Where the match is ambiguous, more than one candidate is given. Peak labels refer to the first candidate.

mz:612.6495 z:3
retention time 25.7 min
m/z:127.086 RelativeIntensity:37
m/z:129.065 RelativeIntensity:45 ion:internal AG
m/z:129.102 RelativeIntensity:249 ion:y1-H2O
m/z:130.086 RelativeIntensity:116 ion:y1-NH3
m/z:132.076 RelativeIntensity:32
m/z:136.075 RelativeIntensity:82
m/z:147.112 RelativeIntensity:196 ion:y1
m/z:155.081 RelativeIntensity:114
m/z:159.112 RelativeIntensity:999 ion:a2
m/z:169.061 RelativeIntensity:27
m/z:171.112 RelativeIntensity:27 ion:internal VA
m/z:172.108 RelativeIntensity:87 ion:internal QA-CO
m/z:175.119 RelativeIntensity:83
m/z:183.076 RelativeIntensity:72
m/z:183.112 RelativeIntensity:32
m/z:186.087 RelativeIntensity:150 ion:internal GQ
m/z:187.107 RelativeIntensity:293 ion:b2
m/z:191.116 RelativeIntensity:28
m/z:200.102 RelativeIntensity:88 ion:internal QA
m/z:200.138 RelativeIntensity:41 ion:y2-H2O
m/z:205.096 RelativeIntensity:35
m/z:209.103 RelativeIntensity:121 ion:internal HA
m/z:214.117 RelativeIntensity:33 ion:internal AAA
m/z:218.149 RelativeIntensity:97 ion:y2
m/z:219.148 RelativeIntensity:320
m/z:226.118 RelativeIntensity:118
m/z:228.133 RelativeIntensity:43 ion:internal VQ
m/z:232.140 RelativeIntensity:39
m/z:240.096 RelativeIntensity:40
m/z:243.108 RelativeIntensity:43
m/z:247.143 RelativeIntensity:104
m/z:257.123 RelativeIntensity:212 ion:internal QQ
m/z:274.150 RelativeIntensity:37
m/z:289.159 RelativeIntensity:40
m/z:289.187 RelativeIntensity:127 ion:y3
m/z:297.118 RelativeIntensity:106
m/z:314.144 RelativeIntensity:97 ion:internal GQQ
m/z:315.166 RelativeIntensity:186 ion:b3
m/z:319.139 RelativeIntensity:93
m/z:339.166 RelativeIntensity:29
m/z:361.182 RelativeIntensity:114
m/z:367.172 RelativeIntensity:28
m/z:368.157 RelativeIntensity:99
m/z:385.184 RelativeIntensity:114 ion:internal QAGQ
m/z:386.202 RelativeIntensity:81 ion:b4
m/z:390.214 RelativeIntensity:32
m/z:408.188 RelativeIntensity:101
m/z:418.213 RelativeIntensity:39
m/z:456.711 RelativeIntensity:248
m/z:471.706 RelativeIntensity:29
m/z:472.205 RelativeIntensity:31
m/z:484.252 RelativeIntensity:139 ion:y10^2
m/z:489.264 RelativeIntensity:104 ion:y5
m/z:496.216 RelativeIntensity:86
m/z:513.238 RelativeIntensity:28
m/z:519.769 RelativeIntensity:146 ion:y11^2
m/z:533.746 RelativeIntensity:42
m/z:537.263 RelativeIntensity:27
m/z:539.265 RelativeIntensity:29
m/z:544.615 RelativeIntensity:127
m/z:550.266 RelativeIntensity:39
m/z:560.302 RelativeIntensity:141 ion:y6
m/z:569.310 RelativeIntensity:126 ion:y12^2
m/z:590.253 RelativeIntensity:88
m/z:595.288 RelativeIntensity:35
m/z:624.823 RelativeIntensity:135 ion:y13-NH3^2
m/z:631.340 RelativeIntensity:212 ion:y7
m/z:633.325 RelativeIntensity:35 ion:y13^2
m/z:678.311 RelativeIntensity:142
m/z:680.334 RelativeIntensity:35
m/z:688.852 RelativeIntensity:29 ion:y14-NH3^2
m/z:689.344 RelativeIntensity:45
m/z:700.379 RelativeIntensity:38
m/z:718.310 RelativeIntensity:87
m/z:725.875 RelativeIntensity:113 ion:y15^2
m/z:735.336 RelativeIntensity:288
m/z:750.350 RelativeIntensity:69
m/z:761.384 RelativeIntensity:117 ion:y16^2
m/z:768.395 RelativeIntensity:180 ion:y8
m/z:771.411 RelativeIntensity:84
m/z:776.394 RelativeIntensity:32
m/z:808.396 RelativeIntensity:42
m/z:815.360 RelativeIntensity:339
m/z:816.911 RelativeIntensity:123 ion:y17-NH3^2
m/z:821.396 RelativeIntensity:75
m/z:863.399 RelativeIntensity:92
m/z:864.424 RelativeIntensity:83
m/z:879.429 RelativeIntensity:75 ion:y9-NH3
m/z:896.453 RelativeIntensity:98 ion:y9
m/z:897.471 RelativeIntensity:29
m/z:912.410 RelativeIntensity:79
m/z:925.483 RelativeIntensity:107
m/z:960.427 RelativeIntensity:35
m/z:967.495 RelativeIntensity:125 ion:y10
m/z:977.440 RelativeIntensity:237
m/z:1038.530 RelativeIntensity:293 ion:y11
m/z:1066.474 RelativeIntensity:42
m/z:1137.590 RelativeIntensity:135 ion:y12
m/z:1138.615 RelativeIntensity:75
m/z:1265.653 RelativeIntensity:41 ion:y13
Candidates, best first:
- SVQAGQQVAAQHAAAEAAK: 99%
Monoisotopic mass: 1834.9286 Da | Protein match: Uncharacterized protein (PANT1444_LOCUS326, A0A7S0HB17) | Species: Phaeocystis antarctica | Residues whose order the peaks leave open: S1-V2, G5-Q6, A15-E16

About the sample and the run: The specimen is from Phaeocystis antarctica. Protein cleavage by trypsin. For these measurements the instrument was Q Exactive.